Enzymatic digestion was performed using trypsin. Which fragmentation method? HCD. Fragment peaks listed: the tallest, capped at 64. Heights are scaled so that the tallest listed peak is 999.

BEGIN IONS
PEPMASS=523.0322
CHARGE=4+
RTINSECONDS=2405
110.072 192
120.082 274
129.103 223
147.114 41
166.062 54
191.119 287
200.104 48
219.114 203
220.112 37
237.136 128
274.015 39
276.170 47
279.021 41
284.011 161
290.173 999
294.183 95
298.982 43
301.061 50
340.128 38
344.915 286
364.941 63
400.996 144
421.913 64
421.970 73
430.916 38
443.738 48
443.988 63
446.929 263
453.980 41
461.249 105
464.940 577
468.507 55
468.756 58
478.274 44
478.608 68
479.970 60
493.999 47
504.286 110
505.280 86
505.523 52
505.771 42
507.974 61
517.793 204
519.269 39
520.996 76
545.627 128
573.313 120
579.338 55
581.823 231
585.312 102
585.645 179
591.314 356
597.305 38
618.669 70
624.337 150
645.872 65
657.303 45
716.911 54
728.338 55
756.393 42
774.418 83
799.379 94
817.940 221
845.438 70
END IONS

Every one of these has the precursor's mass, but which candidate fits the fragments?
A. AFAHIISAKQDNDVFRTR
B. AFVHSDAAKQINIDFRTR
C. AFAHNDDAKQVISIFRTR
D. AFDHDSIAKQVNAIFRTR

Choice B, AFVHSDAAKQINIDFRTR.

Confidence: 99%
Explained peaks:
immonium H 110.072
immonium F 120.082
a2 191.119
b2 219.114
int. VH 237.136
y2 276.170
y4(2+) 290.173
int. HSD 340.128
y10(3+) 430.916
y15(4+) 443.738
y15(4+) 13C 443.988
y7(2+) 461.249
y16(4+) 468.507
y16(4+) 13C 468.756
y12(3+) 478.274
y12(3+) 13C 478.608
y8(2+) 517.793
b10-H2O(2+) 519.269
y14(3+) 545.627
y9-NH3(2+) 573.313
y4 579.338
y9(2+) 581.823
y15(3+) 591.314
y16(3+) 624.337
y10(2+) 645.872
b6 657.303
y12(2+) 716.911
b7 728.338
y13(2+) 774.418
b8 799.379
y14(2+) 817.940